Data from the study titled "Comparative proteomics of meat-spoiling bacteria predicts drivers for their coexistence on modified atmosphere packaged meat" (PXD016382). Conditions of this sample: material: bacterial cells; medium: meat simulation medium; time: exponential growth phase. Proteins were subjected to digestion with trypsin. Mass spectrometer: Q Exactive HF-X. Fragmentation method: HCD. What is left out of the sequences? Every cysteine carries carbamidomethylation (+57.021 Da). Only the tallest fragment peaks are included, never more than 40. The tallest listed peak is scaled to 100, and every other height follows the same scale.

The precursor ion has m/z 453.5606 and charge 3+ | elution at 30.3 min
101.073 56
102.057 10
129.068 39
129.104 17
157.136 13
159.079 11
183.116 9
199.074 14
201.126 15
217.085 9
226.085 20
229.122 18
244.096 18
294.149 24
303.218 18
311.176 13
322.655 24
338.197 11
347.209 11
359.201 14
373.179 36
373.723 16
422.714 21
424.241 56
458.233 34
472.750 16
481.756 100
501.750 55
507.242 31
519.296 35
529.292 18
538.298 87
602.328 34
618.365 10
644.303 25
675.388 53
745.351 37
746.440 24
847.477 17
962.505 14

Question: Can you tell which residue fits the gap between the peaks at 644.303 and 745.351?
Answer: With a residue mass of 101.048, threonine (T) matches the gap of 101.048.

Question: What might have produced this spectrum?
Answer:
  ENISAVTHCATR: 99%

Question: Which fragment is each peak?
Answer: 501.750 -> y9^2 | 745.351 -> y6 | 373.179 -> y6^2 | 458.233 -> y8^2 | 507.242 -> y4 | 644.303 -> y5 | 322.655 -> y5^2 | 422.714 -> y7^2 | 226.085 -> b2-H2O | 244.096 -> b2 | 347.209 -> y3 | 102.057 -> a1

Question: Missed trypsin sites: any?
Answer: None were missed.